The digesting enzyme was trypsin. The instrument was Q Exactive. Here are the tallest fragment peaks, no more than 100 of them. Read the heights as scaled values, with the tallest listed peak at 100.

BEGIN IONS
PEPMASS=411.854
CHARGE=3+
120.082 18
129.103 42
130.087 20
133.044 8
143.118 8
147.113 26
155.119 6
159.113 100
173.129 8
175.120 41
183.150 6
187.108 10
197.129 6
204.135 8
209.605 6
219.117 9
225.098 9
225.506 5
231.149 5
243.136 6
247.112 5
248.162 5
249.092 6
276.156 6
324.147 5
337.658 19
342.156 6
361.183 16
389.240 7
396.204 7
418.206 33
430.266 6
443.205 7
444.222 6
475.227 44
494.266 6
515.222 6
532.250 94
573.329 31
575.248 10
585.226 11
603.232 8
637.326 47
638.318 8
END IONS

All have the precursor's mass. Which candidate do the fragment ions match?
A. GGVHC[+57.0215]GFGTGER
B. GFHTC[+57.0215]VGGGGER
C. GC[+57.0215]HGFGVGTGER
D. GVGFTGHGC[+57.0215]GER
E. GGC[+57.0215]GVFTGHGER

The answer is B, GFHTC[+57.0215]VGGGGER. Matching the b and y ions to the spectrum gives 2 for A, 10 for B, 2 for C, 2 for D and 2 for E.

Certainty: very high
Peak identities: 120.08 Imm-F, 133.04 Imm-C(cam), 175.12 y1, 209.61 y4++, 324.15 b3-H2O, 342.16 b3, 361.18 y3, 418.21 y4, 443.21 b4, 475.23 y5, 515.22 y10++, 532.25 y6, 585.23 b5-H2O, 603.23 b5